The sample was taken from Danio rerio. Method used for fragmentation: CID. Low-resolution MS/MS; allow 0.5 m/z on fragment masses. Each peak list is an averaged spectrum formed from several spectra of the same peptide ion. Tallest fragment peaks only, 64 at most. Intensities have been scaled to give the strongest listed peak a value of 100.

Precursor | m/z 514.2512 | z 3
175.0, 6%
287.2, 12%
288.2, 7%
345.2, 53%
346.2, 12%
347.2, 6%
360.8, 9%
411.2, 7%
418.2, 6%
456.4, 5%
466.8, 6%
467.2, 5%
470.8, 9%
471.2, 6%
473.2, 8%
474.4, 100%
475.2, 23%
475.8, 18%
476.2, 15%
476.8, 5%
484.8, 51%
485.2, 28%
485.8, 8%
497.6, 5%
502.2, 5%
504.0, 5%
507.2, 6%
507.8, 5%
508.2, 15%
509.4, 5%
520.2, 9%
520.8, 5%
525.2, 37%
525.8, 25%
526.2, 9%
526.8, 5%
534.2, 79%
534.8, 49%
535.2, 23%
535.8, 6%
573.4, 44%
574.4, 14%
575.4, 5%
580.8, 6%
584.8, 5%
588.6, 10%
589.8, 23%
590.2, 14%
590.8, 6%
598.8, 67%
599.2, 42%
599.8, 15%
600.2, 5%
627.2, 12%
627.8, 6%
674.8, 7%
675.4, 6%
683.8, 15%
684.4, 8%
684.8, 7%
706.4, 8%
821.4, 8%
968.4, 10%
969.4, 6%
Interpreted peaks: 474.4 -> y(4), 534.2 -> b(9)^2, 598.8 -> b(10)^2, 345.2 -> y(3), 484.8 -> b(8)^2, 573.4 -> y(5), 525.2 -> b(9)-18^2, 475.2 -> y(4)+i, 589.8 -> b(10)-18^2, 475.8 -> b(8)-18^2, 683.8 -> b(12)^2, 574.4 -> y(5)+i, 287.2 -> y(5)^2, 627.2 -> b(11)^2, 968.4 -> b(8), 360.8 -> y(6)^2, 706.4 -> b(6), 821.4 -> b(7), 411.2 -> b(7)^2, 418.2 -> y(7)^2, 969.4 -> b(8)+i, 175.0 -> y(1)
Leading candidate: DRGTFEDFVEGLR (99%)
Modifications: none | Chemical formula: C67H101N19O23